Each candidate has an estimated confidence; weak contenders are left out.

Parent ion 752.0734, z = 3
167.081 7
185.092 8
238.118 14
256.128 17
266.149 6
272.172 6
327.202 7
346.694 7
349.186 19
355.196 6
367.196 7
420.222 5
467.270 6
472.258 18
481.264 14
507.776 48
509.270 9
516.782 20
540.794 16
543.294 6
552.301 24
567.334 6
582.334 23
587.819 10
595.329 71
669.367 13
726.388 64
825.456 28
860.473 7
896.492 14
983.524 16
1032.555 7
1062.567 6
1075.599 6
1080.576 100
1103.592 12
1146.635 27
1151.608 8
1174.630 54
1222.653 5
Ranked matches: {"RAPAAQPPATAAAPSAVGSPAAAPR": 0.99}
Modifications: none; Mass error: +0.2 ppm; Explained intensity: 96%; Bond coverage: 15 of 24; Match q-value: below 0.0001; Stretches of unproven order: R1-A5, P8-A9, P20-A23, P24-R25
Peak labels:
167.081  int PS-H2O
185.092  int PS
238.118  int APS-H2O
256.128  int APS
266.149  int PPA
272.172  y2
346.694  b7(2+)
355.196  int PSAV
367.196  int PPAT
467.270  b5
472.258  b10-H2O(2+)
481.264  b10(2+)
507.776  b11-H2O(2+)
509.270  int PPATAA
516.782  b11(2+)
540.794  y12(2+)
543.294  b12-H2O(2+)
552.301  b12(2+)
567.334  a6
582.334  y6
587.819  b13(2+)
595.329  b6
669.367  y7
726.388  y8
825.456  y9
860.473  b9
896.492  y10
983.524  y11
1032.555  b11
1062.567  y12-H2O
1075.599  a12
1080.576  y12
1103.592  b12
1146.635  a13
1151.608  y13
1174.630  b13
1222.653  y14

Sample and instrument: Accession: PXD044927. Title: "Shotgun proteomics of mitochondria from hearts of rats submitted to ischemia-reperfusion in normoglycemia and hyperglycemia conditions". Source organism: Rattus norvegicus. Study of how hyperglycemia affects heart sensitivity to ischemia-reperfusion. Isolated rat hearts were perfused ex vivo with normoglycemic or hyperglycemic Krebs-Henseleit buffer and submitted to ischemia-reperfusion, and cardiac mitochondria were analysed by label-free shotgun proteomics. Conditions of this sample: material: cardiac mitochondria; treatment: ex vivo ischemia-reperfusion; medium: hyperglycemic Krebs-Henseleit buffer. Protease for the digest: trypsin. Measured on Q Exactive HF.